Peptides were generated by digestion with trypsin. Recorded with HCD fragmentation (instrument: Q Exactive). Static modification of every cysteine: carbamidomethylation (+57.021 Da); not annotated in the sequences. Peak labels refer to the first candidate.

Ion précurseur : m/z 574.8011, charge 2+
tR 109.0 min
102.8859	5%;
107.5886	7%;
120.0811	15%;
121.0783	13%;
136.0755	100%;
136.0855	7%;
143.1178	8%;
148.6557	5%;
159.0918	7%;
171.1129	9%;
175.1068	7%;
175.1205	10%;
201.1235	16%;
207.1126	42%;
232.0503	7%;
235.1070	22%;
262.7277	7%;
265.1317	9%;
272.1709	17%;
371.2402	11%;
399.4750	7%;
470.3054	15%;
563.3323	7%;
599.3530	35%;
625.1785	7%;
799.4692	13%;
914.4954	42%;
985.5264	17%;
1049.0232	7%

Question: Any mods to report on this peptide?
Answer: No modification to report.

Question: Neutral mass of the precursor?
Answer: First m/z − 1.00728, then × 2: 1147.588 Da.

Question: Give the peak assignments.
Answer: [(175.1205, "y1"), (272.1709, "y2"), (371.2402, "y3"), (470.3054, "y4"), (599.3530, "y5"), (799.4692, "y7"), (914.4954, "y8"), (985.5264, "y9"), (235.1070, "b2"), (207.1126, "a2"), (201.1235, "internal SL"), (136.0755, "imm Y")]

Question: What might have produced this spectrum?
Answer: YADSLEVVPR (confident)